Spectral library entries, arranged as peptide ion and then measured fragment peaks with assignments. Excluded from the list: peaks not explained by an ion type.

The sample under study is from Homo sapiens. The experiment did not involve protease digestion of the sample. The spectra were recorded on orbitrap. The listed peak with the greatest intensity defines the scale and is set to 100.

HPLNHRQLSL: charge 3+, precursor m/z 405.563
110.071(100) [imm H]
132.102(25) [y1]
201.123(4) [y2-H2O]
219.134(4) [y2]
235.119(10) [b2]
330.193(5) [b3-H2O]
616.379(3) [y5]
618.346(4) [internal PLNHR]
746.406(11) [internal PLNHRQ]
755.405(8) [b6]
855.470(10) [a7]
865.454(7) [b7-H2O]
867.478(6) [y7]
883.465(6) [b7]
Confidence in the match: 99%

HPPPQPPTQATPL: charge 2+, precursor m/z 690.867
110.071(18) [imm H]
167.118(3) [internal PP-CO]
171.113(3) [internal PT-CO]
195.113(4) [internal PP]
199.108(4) [internal PT]
226.119(4) [internal PQ]
229.155(100) [y2]
235.119(15) [b2]
278.151(6) [internal PPT-H2O]
296.161(4) [internal PPT]
314.162(19) [b3-H2O]
323.172(8) [internal PPQ]
327.672(3) [b6++]
330.203(4) [y3]
420.225(19) [internal PPPQ]
424.220(7) [internal QPPT]
495.256(7) [internal PPTQA]
539.273(7) [b5-H2O]
557.284(26) [b5]
596.304(8) [internal PPTQAT]
806.436(5) [y8-H2O]
834.430(7) [b8-H2O]
962.485(4) [b9-H2O]
980.494(4) [b9]
1033.524(3) [b10-H2O]
1051.533(9) [b10]
1124.589(5) [a11]
1134.572(7) [b11-H2O]
1152.581(7) [b11]
Confidence in the match: 99%

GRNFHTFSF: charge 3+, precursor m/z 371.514
110.071(25) [imm H]
120.081(100) [imm F]
166.086(14) [y1]
328.173(4) [b3]
447.246(5) [a4]
475.241(7) [b4]
612.300(25) [b5]
685.353(8) [a6]
695.337(20) [b6-H2O]
713.349(15) [b6]
929.441(3) [b8-H2O]
Confidence in the match: 99%